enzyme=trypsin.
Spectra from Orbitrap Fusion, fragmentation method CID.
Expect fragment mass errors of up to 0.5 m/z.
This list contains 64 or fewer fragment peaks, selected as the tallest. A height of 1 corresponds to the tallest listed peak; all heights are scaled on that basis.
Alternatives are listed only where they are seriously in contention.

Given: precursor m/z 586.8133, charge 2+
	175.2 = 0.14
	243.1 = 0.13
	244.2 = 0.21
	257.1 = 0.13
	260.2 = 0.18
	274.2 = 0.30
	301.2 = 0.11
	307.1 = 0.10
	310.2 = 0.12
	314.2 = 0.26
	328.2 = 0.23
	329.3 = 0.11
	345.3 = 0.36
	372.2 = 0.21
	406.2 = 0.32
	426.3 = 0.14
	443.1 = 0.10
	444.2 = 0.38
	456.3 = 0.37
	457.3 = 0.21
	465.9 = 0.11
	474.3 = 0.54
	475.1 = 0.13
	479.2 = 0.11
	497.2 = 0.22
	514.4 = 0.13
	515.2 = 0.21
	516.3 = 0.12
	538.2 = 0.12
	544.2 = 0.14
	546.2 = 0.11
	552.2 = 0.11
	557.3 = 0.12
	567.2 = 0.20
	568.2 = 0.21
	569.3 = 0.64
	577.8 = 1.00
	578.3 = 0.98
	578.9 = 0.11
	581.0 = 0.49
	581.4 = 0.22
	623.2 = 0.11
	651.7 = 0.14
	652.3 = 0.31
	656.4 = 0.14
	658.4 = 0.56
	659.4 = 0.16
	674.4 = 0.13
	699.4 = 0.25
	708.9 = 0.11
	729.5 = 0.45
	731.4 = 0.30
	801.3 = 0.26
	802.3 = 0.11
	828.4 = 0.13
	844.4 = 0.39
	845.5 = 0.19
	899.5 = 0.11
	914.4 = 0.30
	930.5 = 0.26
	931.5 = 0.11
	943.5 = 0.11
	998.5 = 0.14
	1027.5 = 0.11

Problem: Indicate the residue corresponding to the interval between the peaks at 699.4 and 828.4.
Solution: A difference of 129.0 is observed; it matches glutamate (E), residue mass 129.0.

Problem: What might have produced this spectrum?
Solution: AGSLDAAIEAVR
Confidence in the match: very strong, 99%

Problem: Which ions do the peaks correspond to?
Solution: 577.8: p-H2O++; 658.4: y6+; 474.3: y4+; 729.5: y7+; 844.4: y8+; 444.2: b5+; 456.3: y4-H2O+; 345.3: y3+; 274.2: y2+; 699.4: b8+; 328.2: y3-NH3+; 497.2: b6-H2O+; 568.2: b7-H2O+; 515.2: b6+; 845.5: y8+ iso1; 659.4: y6+ iso1; 998.5: b11+; 175.2: y1+; 257.1: y2-NH3+; 475.1: y4+ iso1; 828.4: b9+; 301.2: a4+; 899.5: b10+